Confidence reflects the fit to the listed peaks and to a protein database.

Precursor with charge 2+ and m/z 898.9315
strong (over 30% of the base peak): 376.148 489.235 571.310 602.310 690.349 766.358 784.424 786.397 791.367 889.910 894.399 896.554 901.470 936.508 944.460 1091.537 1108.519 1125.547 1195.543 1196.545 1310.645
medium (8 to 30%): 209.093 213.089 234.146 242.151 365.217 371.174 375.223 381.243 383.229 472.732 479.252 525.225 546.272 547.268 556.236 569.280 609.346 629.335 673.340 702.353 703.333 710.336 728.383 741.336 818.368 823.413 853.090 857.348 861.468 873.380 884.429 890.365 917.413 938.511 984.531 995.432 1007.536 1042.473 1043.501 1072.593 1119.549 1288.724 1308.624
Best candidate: DPYLLSLNDMSMEIR
Estimated confidence: 0.99
Modifications: none; Molecular formula: C77H125N19O26S2; Mass error: -0.0 ppm; Explained intensity: 25%; Bond coverage: 7 of 14; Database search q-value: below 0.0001; Neutral mass: 1795.848 Da; Residues whose order the peaks leave open: D1-P2, N8-D9, M10-R15
Peaks accounted for:
376.148 b3
489.235 b4
1108.519 y9
602.310 b5
766.358 y6
784.424 b7-H2O
1195.543 y10
889.910 prec-H2O 2+
1308.624 y11
995.432 y8
213.089 b2
702.353 y12-H2O 2+

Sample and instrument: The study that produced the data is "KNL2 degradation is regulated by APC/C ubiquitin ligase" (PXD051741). The sample material stems from Arabidopsis thaliana. Experimental condition: extract: IgG bead affinity purification, in-gel tryptic digest. Peptides were generated by digestion with trypsin. Data were collected on maXis.